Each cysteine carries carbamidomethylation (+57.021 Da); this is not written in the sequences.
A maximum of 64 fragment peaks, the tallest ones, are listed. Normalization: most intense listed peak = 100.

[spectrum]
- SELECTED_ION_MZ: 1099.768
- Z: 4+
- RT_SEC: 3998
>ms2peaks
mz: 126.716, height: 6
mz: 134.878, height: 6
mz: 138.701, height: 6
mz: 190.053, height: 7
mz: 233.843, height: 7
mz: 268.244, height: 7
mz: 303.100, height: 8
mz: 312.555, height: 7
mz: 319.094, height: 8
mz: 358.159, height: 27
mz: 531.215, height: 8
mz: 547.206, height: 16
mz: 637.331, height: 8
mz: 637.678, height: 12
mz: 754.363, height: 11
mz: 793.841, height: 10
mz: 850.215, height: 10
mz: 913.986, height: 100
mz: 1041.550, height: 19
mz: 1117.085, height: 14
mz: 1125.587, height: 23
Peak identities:
913.986,y17^2+
1041.550,y20^2+ +PGT
1125.587,y22^2+ +PA
190.053,b1 +(ac)-M(ox)
319.094,b2 +E
547.206,b4 +LD
1117.085,y22-NH3^2+
358.159,int. ELD
Possible identities:
1. (ac)-M(ox)ELDLS(ph)PPHLSSSPEDLCPAPGTPPGTPRPPDTPLPEEVK [outside chance, 25%]
2. (ac)-M(ox)ELDLSPPHLSSS(ph)PEDLCPAPGTPPGTPRPPDTPLPEEVK [outside chance, 20%]
3. (ac)-M(ox)ELDLSPPHLSS(ph)SPEDLCPAPGTPPGTPRPPDTPLPEEVK [outside chance, 5%]
4. (ac)-M(ox)ELDLSPPHLS(ph)SSPEDLCPAPGTPPGTPRPPDTPLPEEVK [outside chance, 5%]

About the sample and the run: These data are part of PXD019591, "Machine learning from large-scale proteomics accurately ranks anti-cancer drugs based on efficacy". Species: Homo sapiens. Sample details: material: cancer cell line. enzyme=trypsin. What were the spectra measured on? Q Exactive Plus.